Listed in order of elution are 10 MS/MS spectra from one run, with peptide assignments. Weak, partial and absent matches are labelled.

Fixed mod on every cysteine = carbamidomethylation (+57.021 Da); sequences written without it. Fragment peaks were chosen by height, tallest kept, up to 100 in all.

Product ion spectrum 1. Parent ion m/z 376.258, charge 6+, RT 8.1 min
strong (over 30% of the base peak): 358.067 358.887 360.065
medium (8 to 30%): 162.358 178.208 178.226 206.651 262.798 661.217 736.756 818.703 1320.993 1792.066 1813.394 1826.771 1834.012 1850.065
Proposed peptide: unknown

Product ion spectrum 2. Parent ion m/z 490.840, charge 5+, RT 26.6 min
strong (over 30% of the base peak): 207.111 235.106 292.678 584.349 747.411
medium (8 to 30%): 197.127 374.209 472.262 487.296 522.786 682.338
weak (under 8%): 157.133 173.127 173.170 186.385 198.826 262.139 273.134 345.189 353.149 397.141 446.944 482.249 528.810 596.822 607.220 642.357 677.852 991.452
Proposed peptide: unassigned

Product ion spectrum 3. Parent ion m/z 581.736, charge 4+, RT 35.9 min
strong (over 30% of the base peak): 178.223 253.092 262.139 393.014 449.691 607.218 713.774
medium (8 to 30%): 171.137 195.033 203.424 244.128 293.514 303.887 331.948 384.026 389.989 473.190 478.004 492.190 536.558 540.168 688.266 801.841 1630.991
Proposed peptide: unassigned

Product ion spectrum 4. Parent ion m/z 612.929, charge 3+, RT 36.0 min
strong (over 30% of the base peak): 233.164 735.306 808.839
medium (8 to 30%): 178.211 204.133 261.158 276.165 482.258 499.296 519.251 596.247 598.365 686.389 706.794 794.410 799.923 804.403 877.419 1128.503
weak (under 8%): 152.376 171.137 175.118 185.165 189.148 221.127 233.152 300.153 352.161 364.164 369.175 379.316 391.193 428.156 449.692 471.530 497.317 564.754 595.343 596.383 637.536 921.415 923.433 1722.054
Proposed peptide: unassigned

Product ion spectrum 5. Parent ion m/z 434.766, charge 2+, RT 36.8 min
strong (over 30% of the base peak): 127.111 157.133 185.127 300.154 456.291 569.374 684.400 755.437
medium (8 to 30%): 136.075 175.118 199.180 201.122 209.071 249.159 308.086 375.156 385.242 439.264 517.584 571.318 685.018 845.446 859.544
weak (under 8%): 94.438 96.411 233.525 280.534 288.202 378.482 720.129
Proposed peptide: IADLPARL, probability 0.90
Mods: none | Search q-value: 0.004
Assigned peaks:
y4: 456.291
y6: 684.400
a2: 157.133
y5: 569.374
b3: 300.154
y7: 755.437
b2: 185.127
y4-NH3: 439.264
y2: 288.202

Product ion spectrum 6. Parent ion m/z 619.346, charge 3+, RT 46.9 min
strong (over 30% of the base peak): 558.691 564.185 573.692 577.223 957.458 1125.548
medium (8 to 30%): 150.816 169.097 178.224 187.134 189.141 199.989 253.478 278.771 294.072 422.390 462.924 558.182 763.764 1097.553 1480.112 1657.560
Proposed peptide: unknown

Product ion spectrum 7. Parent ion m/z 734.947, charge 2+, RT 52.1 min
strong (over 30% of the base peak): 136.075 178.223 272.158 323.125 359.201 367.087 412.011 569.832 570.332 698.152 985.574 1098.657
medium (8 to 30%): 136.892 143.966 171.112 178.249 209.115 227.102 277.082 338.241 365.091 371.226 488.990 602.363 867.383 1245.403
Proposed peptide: TVAVIGGGVIGLSVAR, probability 0.90
Mods: none | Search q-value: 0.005 | Taxon: Mycolicibacterium smegmatis
Assigned peaks:
y11: 985.574
y12: 1098.657
b3: 272.158
y6: 602.363
b4: 371.226

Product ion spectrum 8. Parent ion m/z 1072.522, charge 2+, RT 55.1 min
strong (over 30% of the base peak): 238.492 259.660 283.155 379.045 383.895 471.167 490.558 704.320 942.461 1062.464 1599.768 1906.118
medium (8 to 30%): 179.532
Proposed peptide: GTVEGTPLDLVSGVDPTDSER, probability 0.60
Assigned peaks:
y10: 1062.464
y6: 704.320
y15: 1599.768

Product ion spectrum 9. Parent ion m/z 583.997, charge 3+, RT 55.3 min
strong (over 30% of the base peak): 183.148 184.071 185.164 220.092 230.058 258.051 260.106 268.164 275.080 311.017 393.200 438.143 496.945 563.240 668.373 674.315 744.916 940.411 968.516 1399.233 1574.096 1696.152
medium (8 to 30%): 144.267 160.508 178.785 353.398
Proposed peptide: no confident match

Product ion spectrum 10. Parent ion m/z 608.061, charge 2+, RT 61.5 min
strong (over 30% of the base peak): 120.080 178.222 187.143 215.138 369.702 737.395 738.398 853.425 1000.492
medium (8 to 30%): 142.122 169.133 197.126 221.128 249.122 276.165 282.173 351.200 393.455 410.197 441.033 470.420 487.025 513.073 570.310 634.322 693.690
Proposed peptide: not identified

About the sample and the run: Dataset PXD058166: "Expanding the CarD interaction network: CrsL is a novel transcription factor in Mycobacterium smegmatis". The biological source of the sample is Mycolicibacterium smegmatis. Conditions of this sample: material: cells; genotype: CarD-FLAG; treatment: anhydrotetracycline induction; dose: 1 ng/mL anhydrotetracycline; time: stationary phase (24 h); medium: Middlebrook 7H9 with 0.2% glycerol and 0.05% Tween 80; extract: anti-FLAG immunoprecipitation eluate. For digestion, trypsin was used. Fragmentation by HCD; spectra measured on Orbitrap Fusion Lumos.